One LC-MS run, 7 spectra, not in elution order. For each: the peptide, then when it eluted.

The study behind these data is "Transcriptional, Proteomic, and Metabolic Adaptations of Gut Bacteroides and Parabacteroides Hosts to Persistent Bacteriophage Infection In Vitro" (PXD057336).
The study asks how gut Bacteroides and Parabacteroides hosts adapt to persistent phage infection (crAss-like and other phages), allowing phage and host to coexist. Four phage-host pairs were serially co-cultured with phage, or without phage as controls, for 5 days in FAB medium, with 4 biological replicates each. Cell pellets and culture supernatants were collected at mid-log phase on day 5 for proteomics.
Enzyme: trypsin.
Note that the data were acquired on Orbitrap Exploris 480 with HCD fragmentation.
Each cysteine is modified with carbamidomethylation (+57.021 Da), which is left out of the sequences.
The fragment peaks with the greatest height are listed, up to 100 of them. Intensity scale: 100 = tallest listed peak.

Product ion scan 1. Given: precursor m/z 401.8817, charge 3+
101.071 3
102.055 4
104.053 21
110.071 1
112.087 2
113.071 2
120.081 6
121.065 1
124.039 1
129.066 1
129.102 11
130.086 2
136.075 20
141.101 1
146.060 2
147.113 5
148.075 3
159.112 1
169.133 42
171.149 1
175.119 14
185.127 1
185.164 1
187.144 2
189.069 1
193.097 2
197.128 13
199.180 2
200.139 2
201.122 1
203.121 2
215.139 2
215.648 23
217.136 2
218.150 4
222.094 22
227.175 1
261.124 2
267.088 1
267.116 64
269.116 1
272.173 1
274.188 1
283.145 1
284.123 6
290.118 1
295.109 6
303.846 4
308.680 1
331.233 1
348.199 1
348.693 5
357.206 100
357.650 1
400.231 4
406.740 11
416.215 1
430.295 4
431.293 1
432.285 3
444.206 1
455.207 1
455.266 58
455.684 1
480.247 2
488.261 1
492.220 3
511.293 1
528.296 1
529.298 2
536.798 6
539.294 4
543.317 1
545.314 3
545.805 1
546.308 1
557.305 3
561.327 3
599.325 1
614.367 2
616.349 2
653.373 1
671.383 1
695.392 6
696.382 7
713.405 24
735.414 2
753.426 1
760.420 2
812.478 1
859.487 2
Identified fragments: imm M 104.053; imm R-NH3 112.087; imm Y 136.075; int(PV-CO) 169.133; y1 175.119; int(PV) 197.128; y3^2 215.648; int(YP) 261.124; a2 267.116; int(PAD) 284.123; b2 295.109; y8^3 303.846; y5^2 308.680; y6-H2O^2 348.199; y6-NH3^2 348.693; y6^2 357.206; y7^2 406.740; y8^2 455.266; int(PVPAD) 480.247; y9^2 536.798; int(PADVR) 539.294; y4 545.314; y5-NH3 599.325; y5 616.349; y6-H2O 695.392; y6-NH3 696.382; y6 713.405; y7 812.478
ID: MYPVPADVRR [high, 99%]
Elution time: 47.4 minutes

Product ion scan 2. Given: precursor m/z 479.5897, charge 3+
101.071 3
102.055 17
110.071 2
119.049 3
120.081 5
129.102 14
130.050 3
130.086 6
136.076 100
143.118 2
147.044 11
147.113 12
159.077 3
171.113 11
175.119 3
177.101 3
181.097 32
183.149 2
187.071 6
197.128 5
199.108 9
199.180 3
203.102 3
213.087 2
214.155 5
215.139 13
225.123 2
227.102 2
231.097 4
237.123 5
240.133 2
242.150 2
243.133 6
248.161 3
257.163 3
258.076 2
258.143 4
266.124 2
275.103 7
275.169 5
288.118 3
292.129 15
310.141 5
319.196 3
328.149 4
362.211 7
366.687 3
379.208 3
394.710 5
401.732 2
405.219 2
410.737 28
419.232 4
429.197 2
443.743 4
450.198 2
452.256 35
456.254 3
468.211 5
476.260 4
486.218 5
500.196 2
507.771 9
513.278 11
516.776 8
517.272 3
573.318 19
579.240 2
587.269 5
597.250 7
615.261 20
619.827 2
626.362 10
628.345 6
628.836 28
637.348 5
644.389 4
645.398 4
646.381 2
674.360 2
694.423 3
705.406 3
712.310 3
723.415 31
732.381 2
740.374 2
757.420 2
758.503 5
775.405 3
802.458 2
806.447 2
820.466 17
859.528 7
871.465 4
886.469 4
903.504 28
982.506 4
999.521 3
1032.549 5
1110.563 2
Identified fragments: imm Q 101.071; imm E 102.055; imm F 120.081; y1-H2O 129.102; y1-NH3 130.086; imm Y 136.076; y1 147.113; int(EP-CO) 199.108; int(QI-CO) 214.155; int(IE-CO) 215.139; int(IE-H2O) 225.123; int(EP) 227.102; int(QI) 242.150; int(IE) 243.133; y2-H2O 257.163; y2-NH3 258.143; b2-NH3 275.103; y2 275.169; b2 292.129; y7-NH3^2 443.743; y7^2 452.256; y8-H2O^2 507.771; int(RVEQ) 513.278; y8^2 516.776; b8^2 517.272; y9^2 573.318; y10-H2O^2 628.345; y10-NH3^2 628.836; y10^2 637.348; y6 806.447; y7-NH3 886.469; y7 903.504; y8 1032.549
ID: YQIEPFRVEQK [high, 99%]
Elution time: 55.9 minutes

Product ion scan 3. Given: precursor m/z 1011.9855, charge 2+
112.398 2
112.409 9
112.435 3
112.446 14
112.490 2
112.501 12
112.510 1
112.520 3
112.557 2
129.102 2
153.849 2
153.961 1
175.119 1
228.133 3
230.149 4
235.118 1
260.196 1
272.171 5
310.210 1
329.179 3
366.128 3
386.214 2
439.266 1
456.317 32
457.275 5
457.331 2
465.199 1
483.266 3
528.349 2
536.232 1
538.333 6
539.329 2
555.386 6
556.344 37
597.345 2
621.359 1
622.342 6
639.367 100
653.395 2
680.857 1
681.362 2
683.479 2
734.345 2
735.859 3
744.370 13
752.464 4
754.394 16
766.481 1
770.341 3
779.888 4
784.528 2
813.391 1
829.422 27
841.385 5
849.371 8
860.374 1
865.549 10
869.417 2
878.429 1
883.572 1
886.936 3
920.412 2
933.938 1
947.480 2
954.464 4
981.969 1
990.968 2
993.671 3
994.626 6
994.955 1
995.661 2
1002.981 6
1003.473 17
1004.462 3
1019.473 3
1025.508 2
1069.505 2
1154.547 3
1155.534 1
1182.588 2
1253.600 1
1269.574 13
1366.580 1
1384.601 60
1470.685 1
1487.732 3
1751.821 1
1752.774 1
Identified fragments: y1 175.119; int(PH) 235.118; y2 272.171; b3 366.128; y3 386.214; b4 465.199; b5 536.232; y5-NH3 622.342; y5 639.367; y13-NH3^2 735.859; y13^2 744.370; y6 754.394; b7 770.341; y14^2 779.888; a8 813.391; y15^2 829.422; b8 841.385; y7 869.417; y16-NH3^2 878.429; y16^2 886.936; b9 954.464; parent-H2O^2 1002.981; parent-NH3^2 1003.473; b10 1025.508; y9 1069.505; b11 1154.547; y10 1182.588; b12 1269.574; b13-H2O 1366.580; b13 1384.601; y13 1487.732
ID: SYDVAPHALAEDDPRNPR [high, 99%]
Elution time: 48.2 minutes

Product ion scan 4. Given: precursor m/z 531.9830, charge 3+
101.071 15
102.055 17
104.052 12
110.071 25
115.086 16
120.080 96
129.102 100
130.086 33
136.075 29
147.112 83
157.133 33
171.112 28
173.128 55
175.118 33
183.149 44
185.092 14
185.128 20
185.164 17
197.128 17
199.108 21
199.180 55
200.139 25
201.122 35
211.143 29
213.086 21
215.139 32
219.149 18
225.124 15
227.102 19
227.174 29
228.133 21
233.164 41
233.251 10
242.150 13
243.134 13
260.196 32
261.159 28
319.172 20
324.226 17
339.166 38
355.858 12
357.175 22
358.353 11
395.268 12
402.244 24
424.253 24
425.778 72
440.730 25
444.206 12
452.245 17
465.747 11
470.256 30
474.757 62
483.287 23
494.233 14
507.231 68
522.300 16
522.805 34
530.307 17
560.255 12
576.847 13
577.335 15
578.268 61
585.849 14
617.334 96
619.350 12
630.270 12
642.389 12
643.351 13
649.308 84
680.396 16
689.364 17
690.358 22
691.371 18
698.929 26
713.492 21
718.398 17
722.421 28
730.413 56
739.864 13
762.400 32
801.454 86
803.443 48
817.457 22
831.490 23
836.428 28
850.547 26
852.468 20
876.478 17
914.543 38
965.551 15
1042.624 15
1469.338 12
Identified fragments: imm Q 101.071; a1 102.055; y1 175.118; a2 215.139; b2-H2O 225.124; b2 243.134; int(IPI) 324.226; b3-H2O 339.166; b3 357.175; y3 402.244; b4-H2O 452.245; b4 470.256; y4 530.307; y5 617.334; b6 680.396; y6 730.413; y7 801.454; y8 914.543
ID: ELNIPIIALSQLNR [high, 99%]
Elution time: 111.1 minutes

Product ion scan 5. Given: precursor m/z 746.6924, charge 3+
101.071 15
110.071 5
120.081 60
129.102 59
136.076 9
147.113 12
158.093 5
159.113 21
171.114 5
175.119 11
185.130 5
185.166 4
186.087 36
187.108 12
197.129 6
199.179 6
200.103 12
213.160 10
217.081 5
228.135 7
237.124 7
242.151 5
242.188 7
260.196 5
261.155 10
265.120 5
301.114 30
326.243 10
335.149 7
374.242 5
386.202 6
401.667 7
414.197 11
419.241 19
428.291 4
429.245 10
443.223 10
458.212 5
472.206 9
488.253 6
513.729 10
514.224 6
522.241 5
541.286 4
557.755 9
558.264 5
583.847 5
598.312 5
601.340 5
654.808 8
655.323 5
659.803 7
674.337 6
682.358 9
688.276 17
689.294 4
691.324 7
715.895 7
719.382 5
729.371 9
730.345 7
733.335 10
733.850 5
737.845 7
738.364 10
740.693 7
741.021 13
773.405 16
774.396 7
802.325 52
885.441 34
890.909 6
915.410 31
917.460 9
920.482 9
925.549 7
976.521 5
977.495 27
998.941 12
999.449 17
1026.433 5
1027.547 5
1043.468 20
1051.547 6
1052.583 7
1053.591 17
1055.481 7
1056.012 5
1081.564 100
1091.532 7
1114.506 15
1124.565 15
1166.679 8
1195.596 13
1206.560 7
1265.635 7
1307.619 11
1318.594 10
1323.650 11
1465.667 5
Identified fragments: imm Q 101.071; imm H 110.071; imm F 120.081; y1-NH3 158.093; y1 175.119; b2 242.188; y2 335.149; y6^2 401.667; int(QINS) 443.223; y7^2 458.212; y3 472.206; y8-NH3^2 513.729; y8^2 522.241; y9^2 557.755; b11^2 598.312; y11^2 659.803; b6 674.337; y5 688.276; y12^2 733.335; parent-H2O^3 740.693; parent-NH3^3 741.021; b7 773.405; y6 802.325; y15^2 890.909; y7 915.410; b8 920.482; b9 977.495; y17^2 998.941; y17^2 M+1 999.449; y8-NH3 1026.433; y8 1043.468; y18^2 1055.481; y9 1114.506; b10 1124.565; b11 1195.596; y11 1318.594; b12 1323.650; y12 1465.667
ID: KLTDSEVFGFAQINSEHCR [high, 99%]
Elution time: 67.1 minutes

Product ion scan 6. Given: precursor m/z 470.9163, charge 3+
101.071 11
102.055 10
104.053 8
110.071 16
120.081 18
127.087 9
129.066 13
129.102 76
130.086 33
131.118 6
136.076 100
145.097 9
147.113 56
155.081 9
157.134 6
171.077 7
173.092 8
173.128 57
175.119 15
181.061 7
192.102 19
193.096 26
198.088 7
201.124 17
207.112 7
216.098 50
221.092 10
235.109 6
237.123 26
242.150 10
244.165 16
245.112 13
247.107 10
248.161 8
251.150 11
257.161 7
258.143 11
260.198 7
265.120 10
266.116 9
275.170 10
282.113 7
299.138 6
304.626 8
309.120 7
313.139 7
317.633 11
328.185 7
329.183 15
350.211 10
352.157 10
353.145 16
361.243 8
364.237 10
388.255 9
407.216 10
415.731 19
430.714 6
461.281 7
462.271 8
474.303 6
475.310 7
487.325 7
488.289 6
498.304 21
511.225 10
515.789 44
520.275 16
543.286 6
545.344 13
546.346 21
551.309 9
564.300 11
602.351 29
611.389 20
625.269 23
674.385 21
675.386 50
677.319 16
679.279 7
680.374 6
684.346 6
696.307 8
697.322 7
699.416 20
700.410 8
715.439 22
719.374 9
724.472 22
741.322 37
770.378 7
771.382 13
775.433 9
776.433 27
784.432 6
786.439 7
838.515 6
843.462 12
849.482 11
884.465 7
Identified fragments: imm Q 101.071; imm H 110.071; y1-H2O 129.102; y1-NH3 130.086; y1 147.113; y4^2 244.165; b5-H2O^2 247.107; y2-H2O 257.161; y2-NH3 258.143; y2 275.170; b6-NH3^2 304.626; b6^2 313.139; y3 388.255; y4 487.325; b5 511.225; y5 602.351; b6 625.269; b7-NH3 679.279; b7 696.307; y6 715.439
ID: GHTTNNALDVIQK [high, 99%]
Likely interfering peptide: TNLIHLTK (2+), giving b2 216.098; y2 248.161; b3 329.183; y3 361.243; y4 498.304; y5 611.389; y6 724.472; y7 838.515
Elution time: 45.0 minutes

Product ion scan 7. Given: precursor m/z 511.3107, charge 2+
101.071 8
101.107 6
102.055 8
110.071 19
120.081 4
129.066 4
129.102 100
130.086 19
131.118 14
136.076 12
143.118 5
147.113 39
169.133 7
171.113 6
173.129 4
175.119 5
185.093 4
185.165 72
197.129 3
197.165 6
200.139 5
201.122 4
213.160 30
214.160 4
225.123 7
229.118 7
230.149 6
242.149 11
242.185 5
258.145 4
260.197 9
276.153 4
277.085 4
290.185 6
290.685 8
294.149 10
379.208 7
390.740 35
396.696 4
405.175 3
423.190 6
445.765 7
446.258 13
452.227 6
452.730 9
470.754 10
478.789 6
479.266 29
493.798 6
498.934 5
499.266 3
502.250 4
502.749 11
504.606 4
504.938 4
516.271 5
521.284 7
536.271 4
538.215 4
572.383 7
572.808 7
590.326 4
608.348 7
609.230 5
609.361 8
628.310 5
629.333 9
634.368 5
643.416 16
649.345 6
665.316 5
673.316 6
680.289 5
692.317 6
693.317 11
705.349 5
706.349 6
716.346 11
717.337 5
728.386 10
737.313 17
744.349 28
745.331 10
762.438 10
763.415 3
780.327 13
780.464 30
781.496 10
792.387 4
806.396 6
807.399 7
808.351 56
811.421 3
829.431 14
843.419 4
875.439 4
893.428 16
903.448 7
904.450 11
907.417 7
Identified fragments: imm Q 101.071; imm K 101.107; imm H 110.071; y1-H2O 129.102; y1-NH3 130.086; y1 147.113; b2-NH3 225.123; b2 242.149; y2-H2O 242.185; y2 260.197; b3 379.208; y7^2 390.740; y8-NH3^2 446.258; b5 521.284; y5 572.383; y6 643.416; b6 649.345; b7 762.438; y7 780.464
ID: LQHAAQLLK [high, 99%]
Elution time: 40.4 minutes